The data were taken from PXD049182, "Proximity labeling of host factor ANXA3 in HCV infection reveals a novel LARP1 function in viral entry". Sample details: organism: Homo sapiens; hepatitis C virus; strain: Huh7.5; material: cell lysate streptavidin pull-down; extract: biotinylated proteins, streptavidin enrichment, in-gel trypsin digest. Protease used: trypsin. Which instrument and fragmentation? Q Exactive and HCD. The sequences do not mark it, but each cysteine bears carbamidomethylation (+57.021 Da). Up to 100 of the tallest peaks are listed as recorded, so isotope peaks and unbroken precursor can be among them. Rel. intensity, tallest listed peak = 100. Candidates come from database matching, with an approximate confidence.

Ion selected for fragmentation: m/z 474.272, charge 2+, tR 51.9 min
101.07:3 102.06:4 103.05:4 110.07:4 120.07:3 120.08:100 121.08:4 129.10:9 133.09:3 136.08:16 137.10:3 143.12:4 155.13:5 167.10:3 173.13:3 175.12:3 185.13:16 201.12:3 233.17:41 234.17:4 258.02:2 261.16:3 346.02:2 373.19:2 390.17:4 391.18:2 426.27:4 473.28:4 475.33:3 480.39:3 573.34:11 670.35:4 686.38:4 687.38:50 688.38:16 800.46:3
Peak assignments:
| m/z | ion |
|---|---|
| 185.13 | y1 +R[+10.0083] |
| 426.27 | y3 +QL |
| 573.34 | y4 +F |
| 687.38 | y5 +N |
| 800.46 | y6 +I |
| 261.16 | b2 +FI |
| 670.35 | y5-NH3 |
| 233.17 | a2 |
| 390.17 | internal NFQ |
| 101.07 | Imm-Q |
| 120.08 | Imm-F |
| 121.08 | Imm-F isotope |
| 234.17 | a2 isotope |
| 688.38 | y5 isotope |
Likeliest peptide: FINFQLR[+10.0083]
Probability: 99%
PTMs: a heavy SILAC label on R7
Calculated mass: 946.5264 Da
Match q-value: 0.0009